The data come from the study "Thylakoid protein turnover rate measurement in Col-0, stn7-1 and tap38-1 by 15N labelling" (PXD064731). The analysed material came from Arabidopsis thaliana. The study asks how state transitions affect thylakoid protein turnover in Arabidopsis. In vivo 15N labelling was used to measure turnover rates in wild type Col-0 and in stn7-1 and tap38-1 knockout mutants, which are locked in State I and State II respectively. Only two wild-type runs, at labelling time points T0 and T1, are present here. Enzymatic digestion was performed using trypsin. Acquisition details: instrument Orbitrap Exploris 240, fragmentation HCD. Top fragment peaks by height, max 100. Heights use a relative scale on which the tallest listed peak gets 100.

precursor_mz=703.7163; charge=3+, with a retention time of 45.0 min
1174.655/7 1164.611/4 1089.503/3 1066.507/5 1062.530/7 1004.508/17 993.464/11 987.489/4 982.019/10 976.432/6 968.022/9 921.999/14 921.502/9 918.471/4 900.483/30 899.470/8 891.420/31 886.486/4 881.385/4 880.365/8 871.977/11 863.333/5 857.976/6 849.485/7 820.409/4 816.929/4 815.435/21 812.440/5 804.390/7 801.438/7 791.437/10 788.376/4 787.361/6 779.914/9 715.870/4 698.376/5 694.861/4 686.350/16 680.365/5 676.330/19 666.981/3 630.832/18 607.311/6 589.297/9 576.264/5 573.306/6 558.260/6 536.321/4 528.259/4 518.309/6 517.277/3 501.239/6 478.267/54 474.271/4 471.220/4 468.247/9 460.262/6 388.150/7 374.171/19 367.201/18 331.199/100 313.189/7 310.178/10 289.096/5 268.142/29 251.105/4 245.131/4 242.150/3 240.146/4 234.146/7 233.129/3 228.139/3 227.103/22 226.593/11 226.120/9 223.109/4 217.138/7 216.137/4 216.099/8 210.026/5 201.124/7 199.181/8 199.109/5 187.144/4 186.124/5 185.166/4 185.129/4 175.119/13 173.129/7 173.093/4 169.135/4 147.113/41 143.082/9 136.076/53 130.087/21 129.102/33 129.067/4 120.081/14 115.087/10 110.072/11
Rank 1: (-17.03)-QRPYPPGRPIDVAQAIGYK (secure)
PTMs: cyclisation to pyroglutamate on the N-terminus | Formula: C97H149N27O26 | Calculated monoisotopic mass: 2108.1167 Da | Explained intensity: 37% | Observed mass: 2108.127 Da
Marked peaks: 136.076 (imm. Y), 147.113 (y1), 129.102 (y1-H2O), 900.483 (b17++), 268.142 (b2), 130.087 (y1-NH3), 815.435 (b15++), 630.832 (b11++), 367.201 (y3), 921.999 (y17++ M+1), 871.977 (b16++), 982.019 (b18++), 310.178 (y2), 791.437 (y15++), 921.502 (y17++), 779.914 (b14++), 468.247 (b8++), 313.189 (internal QAI), 1174.655 (y11), 849.485 (y8), 607.311 (b5-H2O), 680.365 (b12++), 528.259 (b4), 240.146 (a2), 918.471 (b8-NH3), 242.150 (internal AIG)